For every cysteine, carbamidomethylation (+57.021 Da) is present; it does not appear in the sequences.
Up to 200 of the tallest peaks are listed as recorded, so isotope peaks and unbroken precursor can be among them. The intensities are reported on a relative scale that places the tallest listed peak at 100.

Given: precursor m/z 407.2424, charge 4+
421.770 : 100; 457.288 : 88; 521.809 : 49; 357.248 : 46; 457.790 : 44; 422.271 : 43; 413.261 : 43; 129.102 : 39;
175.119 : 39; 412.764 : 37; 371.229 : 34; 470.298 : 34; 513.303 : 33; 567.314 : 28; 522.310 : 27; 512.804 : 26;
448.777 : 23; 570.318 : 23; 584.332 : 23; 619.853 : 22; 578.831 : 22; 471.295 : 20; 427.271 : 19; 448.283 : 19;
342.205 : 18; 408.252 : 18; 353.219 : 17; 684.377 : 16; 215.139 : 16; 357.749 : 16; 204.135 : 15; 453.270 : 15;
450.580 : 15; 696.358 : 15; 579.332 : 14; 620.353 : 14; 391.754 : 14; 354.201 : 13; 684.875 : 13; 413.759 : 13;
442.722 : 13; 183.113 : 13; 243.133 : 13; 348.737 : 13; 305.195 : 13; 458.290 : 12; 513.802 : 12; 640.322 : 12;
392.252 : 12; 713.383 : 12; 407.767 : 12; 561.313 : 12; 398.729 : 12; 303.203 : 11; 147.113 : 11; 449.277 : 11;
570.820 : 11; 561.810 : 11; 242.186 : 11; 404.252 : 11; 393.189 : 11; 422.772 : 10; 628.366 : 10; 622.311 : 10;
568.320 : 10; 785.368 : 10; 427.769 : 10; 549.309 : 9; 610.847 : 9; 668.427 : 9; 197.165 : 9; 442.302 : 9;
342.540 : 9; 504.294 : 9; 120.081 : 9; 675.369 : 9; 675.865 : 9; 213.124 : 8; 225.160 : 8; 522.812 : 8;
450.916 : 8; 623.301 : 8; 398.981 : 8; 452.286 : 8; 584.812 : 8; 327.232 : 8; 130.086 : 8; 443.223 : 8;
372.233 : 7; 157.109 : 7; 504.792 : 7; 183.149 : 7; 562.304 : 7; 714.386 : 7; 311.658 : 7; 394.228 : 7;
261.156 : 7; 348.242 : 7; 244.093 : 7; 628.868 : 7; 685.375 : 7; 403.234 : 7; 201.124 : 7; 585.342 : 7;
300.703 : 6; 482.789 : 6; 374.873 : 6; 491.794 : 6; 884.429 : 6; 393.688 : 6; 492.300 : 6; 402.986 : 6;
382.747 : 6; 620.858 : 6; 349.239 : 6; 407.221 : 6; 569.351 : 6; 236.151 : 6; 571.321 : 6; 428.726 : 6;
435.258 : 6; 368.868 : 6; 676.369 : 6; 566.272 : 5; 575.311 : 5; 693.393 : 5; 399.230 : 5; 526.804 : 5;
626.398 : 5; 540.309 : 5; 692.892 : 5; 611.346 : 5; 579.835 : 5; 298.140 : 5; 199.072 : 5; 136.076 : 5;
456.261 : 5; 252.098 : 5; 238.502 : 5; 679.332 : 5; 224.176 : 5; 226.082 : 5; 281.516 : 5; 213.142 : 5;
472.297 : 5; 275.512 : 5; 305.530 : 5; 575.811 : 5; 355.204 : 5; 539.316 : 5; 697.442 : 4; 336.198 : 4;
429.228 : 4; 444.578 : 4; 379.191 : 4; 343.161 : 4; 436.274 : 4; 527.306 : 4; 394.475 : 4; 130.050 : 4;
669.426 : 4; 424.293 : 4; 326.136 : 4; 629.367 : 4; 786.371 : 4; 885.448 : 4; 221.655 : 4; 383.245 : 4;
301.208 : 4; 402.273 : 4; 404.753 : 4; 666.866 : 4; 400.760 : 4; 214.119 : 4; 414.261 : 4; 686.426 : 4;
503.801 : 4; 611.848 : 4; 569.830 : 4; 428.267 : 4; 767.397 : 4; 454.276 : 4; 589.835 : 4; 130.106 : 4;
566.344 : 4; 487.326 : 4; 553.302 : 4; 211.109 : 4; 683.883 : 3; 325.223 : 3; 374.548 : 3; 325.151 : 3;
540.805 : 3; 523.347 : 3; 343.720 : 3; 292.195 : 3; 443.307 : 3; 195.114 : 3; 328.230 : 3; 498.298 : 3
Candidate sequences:
1. KLEVNEAELLRRR: 0.99
Molecular formula: C69H124N24O21 | Precursor mass error: +2.0 ppm | Intensity explained: 61% | Bonds covered: 10 of 12 | Taxon: Homo sapiens | Precursor neutral mass: 1624.940 Da | Residues the ladder does not order: K1-L2
Labelled peaks:
y1	175.119
y3	487.326
y4^2	300.703
y5^2	357.248
y5^3	238.502
y6^2	421.770
y6^3	281.516
y7^2	457.288
y7^3	305.195
y8^2	521.809
y9^2	578.831
y10^2	628.366
y11^2	692.892
b2	242.186
b3	371.229
b4	470.298
b6	713.383
b10^2	570.318
y1-18	157.109
y4-17^2	292.195
y5-17^2	348.737
y6-18^2	412.764
y6-17^2	413.261
y7-18^2	448.283
y7-17^2	448.777
y8-18^2	512.804
y9-18^2	569.830
y10-17^2	619.853
y11-18^2	683.883
y11-17^2	684.377
b2-18	224.176
b2-17	225.160
b3-18	353.219
b3-17	354.201
b4-18	452.286
b4-17	453.270
b5-17	567.314
b6-17	696.358
b7-17	767.397
b10-18^2	561.313
a4	442.302
precursor-17^4	402.986
int(VN)	214.119
int(LE-28)	215.139
int(NE-18)	226.082
int(LE)	243.133
int(NE)	244.093
int(EVN-18)	325.151
int(LEV)	342.205
int(EVN)	343.161
y4^2+i	301.208
y7^3+i	305.530
y5-17^2+i	349.239
b3-17+i	355.204
y5^2+i	357.749
b3+i	372.233
precursor-17^4+i	403.234
y6-17^2+i	413.759
y6-17^2+2i	414.261
y6^2+i	422.271
y6^2+2i	422.772
a4+i	443.307
y7-17^2+i	449.277
b4-17+i	454.276
y7^2+i	457.790
y7^2+2i	458.290
y8-18^2+i	513.303
y8-18^2+2i	513.802
y8^2+i	522.310
y8^2+2i	522.812
b10-18^2+i	561.810
b5-17+i	568.320
b10^2+i	570.820
b10^2+2i	571.321
y9^2+i	579.332
y9^2+2i	579.835
y10-17^2+i	620.353
y10-17^2+2i	620.858
y10^2+i	628.868
y10^2+2i	629.367
y11-17^2+i	684.875
y11-17^2+2i	685.375
y11^2+i	693.393
b6+i	714.386

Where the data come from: The analysed material came from Homo sapiens. Sample details: strain: U2OS; treatment: hydroxyurea; time: 2 h; extract: His10-SUMO-2 conjugate purification (denaturing). The digest was prepared with trypsin. Fragmentation = HCD.